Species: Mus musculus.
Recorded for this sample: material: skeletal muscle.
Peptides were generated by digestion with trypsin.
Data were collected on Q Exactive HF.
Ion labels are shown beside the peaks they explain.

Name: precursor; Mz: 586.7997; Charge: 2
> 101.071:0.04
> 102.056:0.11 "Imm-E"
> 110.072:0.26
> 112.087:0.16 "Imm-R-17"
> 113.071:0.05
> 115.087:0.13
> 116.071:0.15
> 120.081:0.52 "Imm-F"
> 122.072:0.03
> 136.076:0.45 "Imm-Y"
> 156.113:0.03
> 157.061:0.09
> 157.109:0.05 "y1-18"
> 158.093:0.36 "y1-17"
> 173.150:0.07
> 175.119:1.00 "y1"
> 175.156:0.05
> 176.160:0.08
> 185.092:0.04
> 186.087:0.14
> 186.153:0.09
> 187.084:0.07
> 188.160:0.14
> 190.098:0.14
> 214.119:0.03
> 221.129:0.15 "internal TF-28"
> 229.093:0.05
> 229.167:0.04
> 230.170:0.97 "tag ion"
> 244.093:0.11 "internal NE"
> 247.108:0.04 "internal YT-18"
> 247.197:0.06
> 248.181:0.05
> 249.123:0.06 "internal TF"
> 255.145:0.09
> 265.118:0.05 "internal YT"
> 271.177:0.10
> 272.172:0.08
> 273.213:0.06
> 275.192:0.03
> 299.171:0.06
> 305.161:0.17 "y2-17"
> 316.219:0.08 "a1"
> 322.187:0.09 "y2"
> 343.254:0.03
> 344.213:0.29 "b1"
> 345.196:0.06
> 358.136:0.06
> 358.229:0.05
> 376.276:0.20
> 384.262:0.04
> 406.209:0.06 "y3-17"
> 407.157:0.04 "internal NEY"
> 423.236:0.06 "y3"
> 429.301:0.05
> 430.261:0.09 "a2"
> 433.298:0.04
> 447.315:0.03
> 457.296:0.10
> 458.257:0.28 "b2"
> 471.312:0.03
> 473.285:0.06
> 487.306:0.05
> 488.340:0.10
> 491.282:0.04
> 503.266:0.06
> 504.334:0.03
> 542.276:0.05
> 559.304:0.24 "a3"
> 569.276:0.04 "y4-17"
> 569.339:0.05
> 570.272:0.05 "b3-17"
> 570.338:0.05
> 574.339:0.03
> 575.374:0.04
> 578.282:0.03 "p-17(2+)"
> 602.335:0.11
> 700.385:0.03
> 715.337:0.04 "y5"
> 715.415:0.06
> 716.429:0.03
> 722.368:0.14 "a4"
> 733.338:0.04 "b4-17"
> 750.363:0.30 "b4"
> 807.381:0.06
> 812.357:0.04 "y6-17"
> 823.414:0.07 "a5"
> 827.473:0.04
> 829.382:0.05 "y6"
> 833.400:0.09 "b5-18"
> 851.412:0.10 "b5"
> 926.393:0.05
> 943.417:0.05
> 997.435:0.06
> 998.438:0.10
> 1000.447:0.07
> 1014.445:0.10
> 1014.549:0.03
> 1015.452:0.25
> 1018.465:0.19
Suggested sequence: [+229.1629]-NNEYTFR
Match probability: 95%
Mods: a TMT 6/10/11-plex tag on the N-terminus
Formula: C49[13C]4H78N13[15N]O16
Precursor error: +2.0 ppm
Intensity explained: 57%
Backbone bonds with an ion: 5 of 6
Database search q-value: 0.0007
From protein: Titin (Ttn, A2ASS6)
Position in protein: 30996-31002
Organism: Mus musculus
Observed mass: 1171.585 Da
Order taken from the database: E3-Y4